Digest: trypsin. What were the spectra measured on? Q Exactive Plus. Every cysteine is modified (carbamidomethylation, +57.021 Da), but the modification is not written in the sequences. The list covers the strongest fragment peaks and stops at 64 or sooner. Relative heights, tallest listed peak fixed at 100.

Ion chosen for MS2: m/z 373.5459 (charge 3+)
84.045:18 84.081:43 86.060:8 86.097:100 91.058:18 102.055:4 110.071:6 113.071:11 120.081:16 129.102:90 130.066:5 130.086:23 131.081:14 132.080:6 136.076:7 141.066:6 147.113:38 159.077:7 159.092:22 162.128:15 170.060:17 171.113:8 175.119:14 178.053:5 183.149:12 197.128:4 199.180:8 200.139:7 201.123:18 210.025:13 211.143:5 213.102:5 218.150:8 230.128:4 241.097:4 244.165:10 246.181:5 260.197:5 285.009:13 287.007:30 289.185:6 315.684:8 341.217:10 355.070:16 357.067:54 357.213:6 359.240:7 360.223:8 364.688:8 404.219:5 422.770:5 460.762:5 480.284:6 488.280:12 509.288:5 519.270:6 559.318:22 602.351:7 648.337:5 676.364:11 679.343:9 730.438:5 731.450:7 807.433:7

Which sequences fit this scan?
TPLKDGFAAAK
Est. probability: 99%
Competing matches: none in contention

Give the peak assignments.
y1: 147.113
y2: 218.150
y3: 289.185
y4: 360.223
y7: 679.343
y8: 807.433
y8^2: 404.219
y9^2: 460.762
y10^2: 509.288
y1-18: 129.102
y1-17: 130.086
y2-18: 200.139
y2-17: 201.123
a2: 171.113
int LKD: 357.213
Imm-K-17: 84.081
Imm-L/I: 86.097
Imm-F: 120.081

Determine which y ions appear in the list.
y1, y2, y3, y4, y7, y8, y9 and y10.

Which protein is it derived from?
Probable ribose-5-phosphate isomerase 3, chloroplastic (RPI3, Q9S726), residues 232 to 242 (not unique: other genes encoding it, 1).

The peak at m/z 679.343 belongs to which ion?
The m/z 679.343 peak is y7, meaning the last 7 residues (DGFAAAK), charge 1+.

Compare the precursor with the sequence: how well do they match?
Theoretical m/z 373.5450; mass error +2.4 ppm.